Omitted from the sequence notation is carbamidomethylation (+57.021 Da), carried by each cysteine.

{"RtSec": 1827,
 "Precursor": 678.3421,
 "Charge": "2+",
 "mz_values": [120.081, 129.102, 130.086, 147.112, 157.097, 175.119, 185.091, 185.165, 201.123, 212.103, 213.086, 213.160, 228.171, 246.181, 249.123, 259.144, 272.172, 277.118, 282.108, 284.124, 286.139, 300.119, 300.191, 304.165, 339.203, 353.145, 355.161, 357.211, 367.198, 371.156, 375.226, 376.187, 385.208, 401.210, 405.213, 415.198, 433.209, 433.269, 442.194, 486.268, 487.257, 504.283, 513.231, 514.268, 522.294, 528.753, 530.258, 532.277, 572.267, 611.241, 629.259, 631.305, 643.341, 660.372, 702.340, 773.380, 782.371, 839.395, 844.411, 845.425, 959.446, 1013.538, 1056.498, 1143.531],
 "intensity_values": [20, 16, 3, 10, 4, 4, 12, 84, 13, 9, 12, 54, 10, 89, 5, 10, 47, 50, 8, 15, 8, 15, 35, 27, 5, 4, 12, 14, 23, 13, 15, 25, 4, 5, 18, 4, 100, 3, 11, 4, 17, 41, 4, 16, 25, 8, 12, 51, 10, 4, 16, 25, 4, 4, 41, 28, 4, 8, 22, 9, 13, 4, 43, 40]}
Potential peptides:
* VISPDAAATEEPR	0.99
Chemical formula: C57H94N16O22; Theoretical neutral mass: 1354.6729 Da; Share of listed intensity explained: 42%; Bonds covered: 11 of 12; Residues the ladder does not order: V1-I2
Peaks accounted for:
- y1+, 175.119
- a2+, 185.165
- b2+, 213.160
- y2+, 272.172
- SPD-H2O internal, 282.108
- PDA internal, 284.124
- SPD internal, 300.119
- b3+, 300.191
- PDAA internal, 355.161
- SPDA internal, 371.156
- y3+, 401.210
- y4-NH3+, 513.231
- y10++, 528.753
- y4+, 530.258
- y11++, 572.267
- y5+, 631.305
- y6+, 702.340
- y7+, 773.380
- y8+, 844.411
- y9+, 959.446
- y10+, 1056.498
- y11+, 1143.531

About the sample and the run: This sample is of Homo sapiens origin. Dissociation method: HCD.